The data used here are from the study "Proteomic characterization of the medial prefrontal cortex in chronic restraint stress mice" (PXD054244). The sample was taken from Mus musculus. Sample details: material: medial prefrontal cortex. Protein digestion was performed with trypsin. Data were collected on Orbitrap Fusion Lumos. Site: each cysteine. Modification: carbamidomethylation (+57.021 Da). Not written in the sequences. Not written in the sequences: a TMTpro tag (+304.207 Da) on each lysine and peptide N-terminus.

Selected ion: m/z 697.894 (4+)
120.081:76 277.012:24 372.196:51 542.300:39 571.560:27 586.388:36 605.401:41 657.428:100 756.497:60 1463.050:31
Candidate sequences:
#1 APLAVMEGVFKDDSDPGK - weak, 60%
#2 something unlisted - weak, 40%
Neutral mass: 2787.547 Da
Marked peaks: 120.08 -> immonium F | 586.39 -> b3 | 605.40 -> y3 | 657.43 -> b4 | 756.50 -> b5